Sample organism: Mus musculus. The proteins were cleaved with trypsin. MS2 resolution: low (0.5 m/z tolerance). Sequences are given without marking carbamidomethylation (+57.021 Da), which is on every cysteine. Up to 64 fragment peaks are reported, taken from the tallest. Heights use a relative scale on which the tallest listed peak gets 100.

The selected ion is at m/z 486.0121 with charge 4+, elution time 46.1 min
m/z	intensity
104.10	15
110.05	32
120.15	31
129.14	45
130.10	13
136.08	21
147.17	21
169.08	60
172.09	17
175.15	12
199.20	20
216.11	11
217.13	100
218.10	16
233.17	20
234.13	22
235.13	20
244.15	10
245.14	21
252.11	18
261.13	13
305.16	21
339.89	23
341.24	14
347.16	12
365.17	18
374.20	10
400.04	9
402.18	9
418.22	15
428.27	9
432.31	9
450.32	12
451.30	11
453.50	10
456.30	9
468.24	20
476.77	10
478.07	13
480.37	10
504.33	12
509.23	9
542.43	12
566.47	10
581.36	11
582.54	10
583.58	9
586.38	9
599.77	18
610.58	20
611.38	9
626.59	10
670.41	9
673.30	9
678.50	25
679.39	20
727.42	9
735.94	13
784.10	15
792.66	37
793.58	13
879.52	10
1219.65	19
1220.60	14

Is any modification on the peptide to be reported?
None to report.

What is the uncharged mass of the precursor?
1940.019 Da, calculated as (m/z − 1.00728) × 4.

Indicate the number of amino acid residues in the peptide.
18 residues.

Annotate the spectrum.
y1 = 147.17, y2 = 234.13, y3 = 305.16, y4 = 418.22, y5 = 581.36, y6 = 678.50, y6^2 = 339.89, y9 = 879.52, y10^2 = 504.33, y12 = 1219.65, y12^2 = 610.58, y14^2 = 735.94, y15^2 = 792.66, b2 = 245.14, y1-H2O = 129.14, y2-H2O = 216.11, a2 = 217.13, immonium M = 104.10, immonium H = 110.05, immonium Y = 136.08, y12 13C = 1220.60

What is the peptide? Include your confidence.
IMILNHPDKGGSPYLASK
Reliability: 99%

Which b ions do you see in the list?
b2.